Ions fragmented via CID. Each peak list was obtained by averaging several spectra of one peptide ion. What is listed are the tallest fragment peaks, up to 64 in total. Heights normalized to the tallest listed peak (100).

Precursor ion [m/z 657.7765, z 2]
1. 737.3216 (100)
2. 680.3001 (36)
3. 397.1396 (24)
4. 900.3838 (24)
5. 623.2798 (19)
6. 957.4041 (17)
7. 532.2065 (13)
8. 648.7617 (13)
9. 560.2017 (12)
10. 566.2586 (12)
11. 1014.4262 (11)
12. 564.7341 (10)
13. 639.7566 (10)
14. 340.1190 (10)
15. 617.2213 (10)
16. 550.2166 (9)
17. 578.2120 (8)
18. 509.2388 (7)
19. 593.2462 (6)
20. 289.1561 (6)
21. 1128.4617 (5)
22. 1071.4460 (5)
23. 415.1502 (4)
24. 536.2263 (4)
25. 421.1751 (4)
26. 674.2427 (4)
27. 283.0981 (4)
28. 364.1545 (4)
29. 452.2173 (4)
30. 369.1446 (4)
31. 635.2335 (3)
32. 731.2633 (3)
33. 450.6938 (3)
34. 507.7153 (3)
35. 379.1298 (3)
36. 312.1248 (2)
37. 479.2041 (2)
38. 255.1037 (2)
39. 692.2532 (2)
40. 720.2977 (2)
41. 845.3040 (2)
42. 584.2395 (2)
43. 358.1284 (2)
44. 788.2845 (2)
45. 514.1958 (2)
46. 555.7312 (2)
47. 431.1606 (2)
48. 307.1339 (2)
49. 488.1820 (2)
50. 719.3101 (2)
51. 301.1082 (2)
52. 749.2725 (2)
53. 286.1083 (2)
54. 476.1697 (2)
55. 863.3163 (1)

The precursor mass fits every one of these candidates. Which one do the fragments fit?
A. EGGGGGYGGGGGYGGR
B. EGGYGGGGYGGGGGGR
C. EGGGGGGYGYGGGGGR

Pick A, EGGGGGYGGGGGYGGR. Looking at matched b and y ions, we get 26 for A, 10 for B and 19 for C.

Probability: 99%
Fragment matches:
mz,ion
737.32,y9
680.30,y8
397.14,b6-H2O
900.38,y10
623.28,y7
957.40,y11
648.76,prec-H2O++
560.20,b7-H2O
566.26,y6
1014.43,y12
564.73,y14++
340.12,b5-H2O
617.22,b8-H2O
550.22,a7
578.21,b7
509.24,y5
593.25,y15++
289.16,y3
1128.46,y14
1071.45,y13
415.15,b6
536.23,y13++
674.24,b9-H2O
283.10,b4-H2O
452.22,y4
635.23,b8
731.26,b10-H2O
450.69,y10++
507.72,y12++
479.20,y11++
692.25,b9
720.30,y9-NH3
845.30,b12-H2O
358.13,b5
788.28,b11-H2O
301.11,b4
749.27,b10
863.32,b12